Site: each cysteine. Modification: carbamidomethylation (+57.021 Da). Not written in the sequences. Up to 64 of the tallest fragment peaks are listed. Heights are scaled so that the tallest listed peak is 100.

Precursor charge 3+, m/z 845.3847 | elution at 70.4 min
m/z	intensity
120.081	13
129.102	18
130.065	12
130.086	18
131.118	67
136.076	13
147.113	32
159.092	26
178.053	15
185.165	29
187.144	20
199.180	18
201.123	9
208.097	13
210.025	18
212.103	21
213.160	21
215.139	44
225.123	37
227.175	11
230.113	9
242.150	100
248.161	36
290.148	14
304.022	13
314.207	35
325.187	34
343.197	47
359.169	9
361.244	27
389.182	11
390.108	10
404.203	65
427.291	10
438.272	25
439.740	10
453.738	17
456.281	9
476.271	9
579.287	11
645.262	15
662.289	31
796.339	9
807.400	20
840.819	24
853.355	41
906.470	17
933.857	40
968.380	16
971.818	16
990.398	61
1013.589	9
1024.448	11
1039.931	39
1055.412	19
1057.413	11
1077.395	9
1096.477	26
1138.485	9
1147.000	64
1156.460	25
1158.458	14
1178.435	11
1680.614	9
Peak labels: 242.15 is b(2), 1147.00 is y(19)^2, 990.40 is y(16)^2, 343.20 is b(3), 215.14 is int TL, 853.36 is y(7), 933.86 is y(15)^2, 1039.93 is y(17)^2, 225.12 is b(2)-NH3, 248.16 is y(2), 314.21 is int TLV, 325.19 is b(3)-H2O, 147.11 is y(1), 185.17 is int LV-CO, 361.24 is y(3), 159.09 is W immonium, 1096.48 is y(18)^2, 1156.46 is y(10), 438.27 is b(4)-H2O, 840.82 is y(14)^2, 213.16 is int LV, 212.10 is int QT-H2O, 187.14 is int TL-CO, 1055.41 is y(9), 129.10 is y(1)-H2O, 130.09 is y(1)-NH3, 968.38 is y(8), 427.29 is int TLVL, 476.27 is y(4), 796.34 is y(6), 1138.49 is y(19)-NH3^2, 1680.61 is y(14), 456.28 is b(4), 230.11 is int QT
Possible identities: {"LQTLVLWNCDITSDGCCDLTK, carrying a sodium ion in place of a proton (+21.982 Da) at an undetermined site": "90%"}
From protein: NACHT, LRR and PYD domains-containing protein 2 (NLRP2, Q9NX02)
Protein's organism: Homo sapiens
Neutral mass: 2533.132 Da

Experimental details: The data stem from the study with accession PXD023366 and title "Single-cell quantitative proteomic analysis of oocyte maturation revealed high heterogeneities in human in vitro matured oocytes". Taxonomy: Homo sapiens. The sample: material: oocyte (single cell); time: metaphase II; treatment: in vitro maturation. The sample was digested using trypsin. Note that the data were acquired on Q Exactive HF with HCD fragmentation.